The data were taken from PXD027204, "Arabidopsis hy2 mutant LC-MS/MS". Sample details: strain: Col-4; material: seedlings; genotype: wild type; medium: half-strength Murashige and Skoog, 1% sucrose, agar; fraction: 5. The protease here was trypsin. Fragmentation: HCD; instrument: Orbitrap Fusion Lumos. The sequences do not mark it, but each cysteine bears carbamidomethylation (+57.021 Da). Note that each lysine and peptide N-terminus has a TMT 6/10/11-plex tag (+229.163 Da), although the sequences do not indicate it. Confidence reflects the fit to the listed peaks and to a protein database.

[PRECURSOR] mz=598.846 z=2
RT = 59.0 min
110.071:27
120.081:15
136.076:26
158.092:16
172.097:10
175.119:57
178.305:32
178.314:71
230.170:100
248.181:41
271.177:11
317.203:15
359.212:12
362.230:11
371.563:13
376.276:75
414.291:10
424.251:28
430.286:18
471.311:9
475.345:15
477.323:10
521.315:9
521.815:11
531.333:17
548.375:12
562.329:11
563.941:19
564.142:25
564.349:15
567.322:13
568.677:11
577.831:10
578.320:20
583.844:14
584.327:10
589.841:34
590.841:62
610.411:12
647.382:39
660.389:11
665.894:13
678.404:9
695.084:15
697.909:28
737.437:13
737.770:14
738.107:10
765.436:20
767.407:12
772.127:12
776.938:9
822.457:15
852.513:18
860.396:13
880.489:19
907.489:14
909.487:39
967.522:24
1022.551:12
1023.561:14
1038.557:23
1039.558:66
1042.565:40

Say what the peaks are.
175.119,y1 +R
767.407,y7
880.489,y8 +L
317.203,b1 +S
430.286,b2 +L
531.333,b3 +T
678.404,b4 +F
765.436,b5 +S
822.457,b6 +G
909.487,b7 +S
158.092,y1-NH3
271.177,y2-NH3
660.389,b4-H2O
737.437,a5
589.841,p-H2O++
120.081,imm(F)
230.170,whole tag

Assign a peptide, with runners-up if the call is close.
SLTFSGSLR
Match confidence: 99%

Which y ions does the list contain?
y1, y7 and y8.

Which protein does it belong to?
Eukaryotic aspartyl protease family protein (MOJ9.20, F4K5B9), residues 267 to 275; the same sequence is also encoded elsewhere (other genes: 2).